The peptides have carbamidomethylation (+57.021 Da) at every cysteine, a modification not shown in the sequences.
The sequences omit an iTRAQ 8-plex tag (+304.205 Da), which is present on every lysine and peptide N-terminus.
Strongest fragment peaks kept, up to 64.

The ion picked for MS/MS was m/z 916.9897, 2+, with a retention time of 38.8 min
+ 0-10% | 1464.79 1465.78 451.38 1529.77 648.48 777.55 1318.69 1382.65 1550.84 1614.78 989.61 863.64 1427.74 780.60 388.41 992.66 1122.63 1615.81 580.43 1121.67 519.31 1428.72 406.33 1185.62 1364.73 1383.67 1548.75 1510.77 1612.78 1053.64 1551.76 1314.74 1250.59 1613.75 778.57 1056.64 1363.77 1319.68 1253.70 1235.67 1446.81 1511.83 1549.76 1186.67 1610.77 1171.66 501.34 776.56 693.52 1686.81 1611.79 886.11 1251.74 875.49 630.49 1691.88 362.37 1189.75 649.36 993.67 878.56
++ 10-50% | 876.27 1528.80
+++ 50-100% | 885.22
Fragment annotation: b1 (406.33); y1 (451.38); b2 (519.31); y2 (580.43); b3 (648.48); b3 isotope (649.36); y3 (693.52); b4 (777.55); b4 isotope (778.57); y4 (780.60); b6 (1053.64); b7-H2O (1122.63); y7 (1185.62); y7 isotope (1186.67); b8 (1253.70); y8 (1314.74); b9-H2O (1364.73); b9 (1382.65); b9 isotope (1383.67); y9 (1427.74); y9 isotope (1428.72)
Best match: TLEEEM[Oxidation]SLEK (prob. 0.99)
PTMs: oxidation on M6 | Chemical formula: C64[13C]14H133N17[15N]2O28S | Precursor mass error: -2.7 ppm | Bond coverage: 8 of 9 | Protein: Synaptojanin-1 (Synj1, Q62910) | Position in protein: 976-985 | Residues whose order the peaks leave open: E5-M6

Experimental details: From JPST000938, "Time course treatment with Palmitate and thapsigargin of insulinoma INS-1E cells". The origin of the sample is Rattus rattus. Recorded for this sample: material: INS-1E insulinoma cells; strain: INS-1E. Protease for the digest: trypsin. Recorded with CID fragmentation (instrument: LTQ Orbitrap Velos). The fragment scans are low resolution (about ±0.5 m/z).